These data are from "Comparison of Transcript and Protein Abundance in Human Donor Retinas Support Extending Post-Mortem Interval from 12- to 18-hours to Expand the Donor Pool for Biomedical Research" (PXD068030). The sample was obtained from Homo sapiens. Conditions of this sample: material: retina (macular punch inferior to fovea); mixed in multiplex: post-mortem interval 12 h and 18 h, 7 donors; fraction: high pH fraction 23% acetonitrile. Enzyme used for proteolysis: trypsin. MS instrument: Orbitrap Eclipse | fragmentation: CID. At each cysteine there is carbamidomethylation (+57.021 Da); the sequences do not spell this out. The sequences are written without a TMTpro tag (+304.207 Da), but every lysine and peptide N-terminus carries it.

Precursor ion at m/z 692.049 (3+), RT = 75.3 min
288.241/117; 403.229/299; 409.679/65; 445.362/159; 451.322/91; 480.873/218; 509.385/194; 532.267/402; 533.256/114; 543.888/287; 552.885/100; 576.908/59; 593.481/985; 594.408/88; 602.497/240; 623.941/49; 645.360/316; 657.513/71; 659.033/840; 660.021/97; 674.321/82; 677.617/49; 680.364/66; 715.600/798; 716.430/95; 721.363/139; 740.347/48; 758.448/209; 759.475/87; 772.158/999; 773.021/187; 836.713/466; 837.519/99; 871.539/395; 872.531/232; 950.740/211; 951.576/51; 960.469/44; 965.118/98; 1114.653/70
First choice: ACANPAAGSVILLEN[+0.9840]LR
Confidence in the match: medium
Precursor neutral mass: 2073.125 Da
Marked peaks:
403.229: y3
532.267: y4
645.360: y5
721.363: b4
758.448: y6
871.539: y7
872.531: y7 isotope
960.469: b7
1114.653: y10